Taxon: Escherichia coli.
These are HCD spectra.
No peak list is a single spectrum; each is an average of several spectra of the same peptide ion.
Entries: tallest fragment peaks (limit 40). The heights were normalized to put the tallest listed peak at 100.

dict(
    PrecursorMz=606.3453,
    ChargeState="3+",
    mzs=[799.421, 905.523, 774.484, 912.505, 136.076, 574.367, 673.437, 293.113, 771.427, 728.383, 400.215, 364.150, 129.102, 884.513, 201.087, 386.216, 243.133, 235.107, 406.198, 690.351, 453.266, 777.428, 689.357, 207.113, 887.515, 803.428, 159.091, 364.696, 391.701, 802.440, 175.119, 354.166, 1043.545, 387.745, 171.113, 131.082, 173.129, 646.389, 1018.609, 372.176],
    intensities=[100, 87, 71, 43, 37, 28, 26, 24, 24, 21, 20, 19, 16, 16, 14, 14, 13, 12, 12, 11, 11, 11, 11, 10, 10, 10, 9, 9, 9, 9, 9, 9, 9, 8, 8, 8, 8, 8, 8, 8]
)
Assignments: 574.367 [y5], 673.437 [y6 +V], 774.484 [y7 +T], 387.745 [y7 2+], 905.523 [y8 +M], 453.266 [y8 2+], 1018.609 [y9 +I], 728.383 [b6], 364.696 [b6 2+], 799.421 [b7 +A], 400.215 [b7 2+], 912.505 [b8 +I], 1043.545 [b9 +M], 129.102 [y1-H2O], 887.515 [y8-H2O], 391.701 [b7-NH3 2+], 131.082 [a2], 771.427 [a7], 884.513 [a8], 159.091 [W immonium]
Hits:
1. SAIRWNAIMTVLRASK (90%)
PTMs: none; Molecular formula: C80H137N25O21S; Calculated monoisotopic mass: 1816.0142 Da; Protein's organism: Escherichia coli; Order taken from the database: S1-N6, L12-K16